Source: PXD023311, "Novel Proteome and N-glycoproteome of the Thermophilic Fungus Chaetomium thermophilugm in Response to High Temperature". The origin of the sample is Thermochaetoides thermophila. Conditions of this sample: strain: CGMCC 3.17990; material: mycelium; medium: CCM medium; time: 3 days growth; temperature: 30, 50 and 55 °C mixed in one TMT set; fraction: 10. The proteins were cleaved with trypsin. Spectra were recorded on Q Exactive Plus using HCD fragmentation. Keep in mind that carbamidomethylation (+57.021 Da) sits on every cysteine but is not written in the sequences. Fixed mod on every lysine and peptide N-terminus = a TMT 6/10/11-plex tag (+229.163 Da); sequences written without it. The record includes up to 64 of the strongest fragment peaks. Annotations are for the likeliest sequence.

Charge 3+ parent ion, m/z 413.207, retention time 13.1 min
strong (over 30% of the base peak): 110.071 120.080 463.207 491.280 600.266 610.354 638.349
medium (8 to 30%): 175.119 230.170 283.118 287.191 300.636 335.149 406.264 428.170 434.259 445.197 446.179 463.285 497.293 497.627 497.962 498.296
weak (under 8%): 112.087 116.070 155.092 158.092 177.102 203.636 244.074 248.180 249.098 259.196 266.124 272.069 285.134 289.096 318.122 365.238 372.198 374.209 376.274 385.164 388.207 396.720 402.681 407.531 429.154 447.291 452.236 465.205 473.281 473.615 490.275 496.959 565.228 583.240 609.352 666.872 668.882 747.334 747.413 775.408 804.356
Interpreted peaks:
| m/z | ion |
|---|---|
| 175.119 | y1 +R |
| 335.149 | y2 +C |
| 463.207 | y3 +Q |
| 600.266 | y4 +H |
| 300.636 | y4 2+ |
| 747.334 | y5 +F |
| 804.356 | y6 +G |
| 402.681 | y6 2+ |
| 287.191 | b1 +G |
| 434.259 | b2 +F |
| 491.280 | b3 +G |
| 638.349 | b4 +F |
| 775.408 | b5 +H |
| 388.207 | b5 2+ |
| 452.236 | b6 2+ +Q |
| 158.092 | y1-NH3 |
| 318.122 | y2-NH3 |
| 445.197 | y3-H2O |
| 446.179 | y3-NH3 |
| 583.240 | y4-NH3 |
| 259.196 | a1 |
| 406.264 | a2 |
| 463.285 | a3 |
| 610.354 | a4 |
| 747.413 | a5 |
| 407.531 | prec-NH3 3+ |
| 266.124 | int HQ |
| 285.134 | int FH |
| 289.096 | int QC |
| 110.071 | imm H |
| 112.087 | imm R-NH3 |
| 120.080 | imm F |
| 230.170 | tag ion |
Ranked matches:
- GFGFHQCR, 99%
Modified residues: only the fixed ones; Elemental formula: C52[13C]4H81N16[15N]O13S; Theoretical neutral mass: 1236.6025 Da; Matched intensity: 83%; Cleavages seen: 7 of 7; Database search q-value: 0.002; From protein: Probable alpha/beta-glucosidase agdC (CTHT_0050770, G0SD45); Protein's organism: Chaetomium thermophilum